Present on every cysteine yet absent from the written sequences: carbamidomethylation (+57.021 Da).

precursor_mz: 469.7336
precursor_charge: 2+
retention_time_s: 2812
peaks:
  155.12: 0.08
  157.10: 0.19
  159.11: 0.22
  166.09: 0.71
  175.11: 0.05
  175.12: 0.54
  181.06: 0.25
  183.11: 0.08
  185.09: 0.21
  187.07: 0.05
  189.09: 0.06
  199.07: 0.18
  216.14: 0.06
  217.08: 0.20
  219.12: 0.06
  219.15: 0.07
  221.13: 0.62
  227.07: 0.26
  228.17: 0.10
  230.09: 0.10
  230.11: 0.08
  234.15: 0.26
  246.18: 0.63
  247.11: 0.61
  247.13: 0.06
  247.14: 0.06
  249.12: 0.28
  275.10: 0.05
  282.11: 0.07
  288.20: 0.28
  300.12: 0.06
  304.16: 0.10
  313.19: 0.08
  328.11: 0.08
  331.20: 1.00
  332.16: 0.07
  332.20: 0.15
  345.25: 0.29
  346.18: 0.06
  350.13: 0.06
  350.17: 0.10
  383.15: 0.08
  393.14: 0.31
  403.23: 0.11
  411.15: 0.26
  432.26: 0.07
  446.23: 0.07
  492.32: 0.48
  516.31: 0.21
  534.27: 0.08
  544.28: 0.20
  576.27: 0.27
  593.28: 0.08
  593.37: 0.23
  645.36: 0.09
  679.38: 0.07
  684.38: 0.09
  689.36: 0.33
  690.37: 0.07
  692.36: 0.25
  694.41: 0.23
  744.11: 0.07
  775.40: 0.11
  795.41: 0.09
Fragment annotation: 183.11: b2-CH4SO, 216.14: y2-H2O, 219.12: a2, 234.15: y2, 247.11: b2, 282.11: internal DPS-H2O, 300.12: internal DPS, 313.19: y3-H2O, 331.20: y3, 346.18: b3, 446.23: y4, 544.28: b5-CH4SO, 576.27: y5-NH3, 593.28: y5, 692.36: y6, 775.40: y7-CH4SO
Possible sequences:
  VM[+15.9949]VFDPSK | 99%
Elemental formula: C42H67N9O13S
Theoretical neutral mass: 937.4579 Da
Precursor error: -5.6 ppm
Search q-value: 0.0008
Protein: Galactose oxidase (THAPSDRAFT_5851, B8C4U8)
Measured neutral mass: 937.453 Da

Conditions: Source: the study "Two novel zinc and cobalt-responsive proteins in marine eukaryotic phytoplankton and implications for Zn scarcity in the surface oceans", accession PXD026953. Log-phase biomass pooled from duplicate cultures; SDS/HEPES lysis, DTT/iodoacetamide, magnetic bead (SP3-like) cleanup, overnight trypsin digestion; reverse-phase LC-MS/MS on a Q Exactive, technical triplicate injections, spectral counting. Sample details: organism: Thalassiosira pseudonana; strain: CCMP1335; material: whole cells; treatment: cobalt added (no zinc); time: log phase; medium: EDTA-buffered trace metal seawater medium. Digestion: trypsin. Measured on Q Exactive.